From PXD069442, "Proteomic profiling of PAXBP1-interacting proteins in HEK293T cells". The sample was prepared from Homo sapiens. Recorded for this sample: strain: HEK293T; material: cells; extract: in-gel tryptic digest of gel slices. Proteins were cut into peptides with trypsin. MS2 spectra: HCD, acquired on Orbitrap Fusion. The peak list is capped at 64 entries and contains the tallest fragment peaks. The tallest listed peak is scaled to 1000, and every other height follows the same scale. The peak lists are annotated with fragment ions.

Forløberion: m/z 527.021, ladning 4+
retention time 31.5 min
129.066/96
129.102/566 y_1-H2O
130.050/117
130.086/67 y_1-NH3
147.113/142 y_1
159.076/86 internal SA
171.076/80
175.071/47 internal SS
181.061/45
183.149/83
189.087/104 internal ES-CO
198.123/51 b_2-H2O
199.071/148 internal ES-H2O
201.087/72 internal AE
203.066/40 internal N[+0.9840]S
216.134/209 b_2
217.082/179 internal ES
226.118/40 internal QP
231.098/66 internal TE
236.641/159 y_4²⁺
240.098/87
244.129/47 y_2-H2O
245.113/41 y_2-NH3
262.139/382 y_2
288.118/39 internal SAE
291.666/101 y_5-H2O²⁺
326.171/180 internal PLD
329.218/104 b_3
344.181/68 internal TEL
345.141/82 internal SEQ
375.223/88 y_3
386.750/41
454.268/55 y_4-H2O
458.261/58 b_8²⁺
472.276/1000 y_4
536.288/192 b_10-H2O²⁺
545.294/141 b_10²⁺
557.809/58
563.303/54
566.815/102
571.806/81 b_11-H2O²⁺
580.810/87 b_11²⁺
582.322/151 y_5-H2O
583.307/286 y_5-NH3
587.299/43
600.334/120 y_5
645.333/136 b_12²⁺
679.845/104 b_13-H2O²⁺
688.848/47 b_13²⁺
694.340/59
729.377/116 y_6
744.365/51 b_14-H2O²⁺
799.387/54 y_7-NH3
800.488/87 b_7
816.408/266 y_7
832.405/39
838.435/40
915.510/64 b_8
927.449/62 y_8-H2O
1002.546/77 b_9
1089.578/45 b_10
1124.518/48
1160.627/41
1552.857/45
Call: SKIKTELN[+0.9840]SSAESEQPLDK (confidence 98%)
Chemical formula: C88H149N23O36
Theoretical neutral mass: 2104.0536 Da
Matched intensity: 86%
Backbone bonds with an ion: 14 of 18
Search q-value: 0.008
Species: Homo sapiens